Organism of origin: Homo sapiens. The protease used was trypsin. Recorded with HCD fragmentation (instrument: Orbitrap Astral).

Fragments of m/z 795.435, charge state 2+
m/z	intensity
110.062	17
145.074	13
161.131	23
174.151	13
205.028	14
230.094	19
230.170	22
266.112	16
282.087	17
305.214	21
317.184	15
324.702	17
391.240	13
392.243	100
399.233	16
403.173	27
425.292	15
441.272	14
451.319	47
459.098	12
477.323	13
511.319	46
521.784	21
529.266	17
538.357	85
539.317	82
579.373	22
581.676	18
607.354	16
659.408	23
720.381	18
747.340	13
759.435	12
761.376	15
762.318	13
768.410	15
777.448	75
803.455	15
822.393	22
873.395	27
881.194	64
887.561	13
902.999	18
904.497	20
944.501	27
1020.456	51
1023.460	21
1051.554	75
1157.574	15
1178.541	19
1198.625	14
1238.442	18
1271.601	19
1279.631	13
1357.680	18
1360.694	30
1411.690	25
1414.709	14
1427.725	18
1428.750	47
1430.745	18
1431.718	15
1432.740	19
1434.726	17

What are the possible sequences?
[TMTpro]-SFPC[Carbamidomethyl]QQSK[TMTpro] (90%)

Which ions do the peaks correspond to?
ion	m/z
y1+	451.319
y2+	538.357
y6+	1051.554
y7+	1198.625
b1+	392.243
b2+	539.317
y4-NH3+	777.448
a2+	511.319
intact tag	305.214

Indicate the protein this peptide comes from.
Hexokinase-1 (HK1, P19367), residues 155 to 162.

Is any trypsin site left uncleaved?
None present.

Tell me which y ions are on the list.
y1, y2, y6 and y7.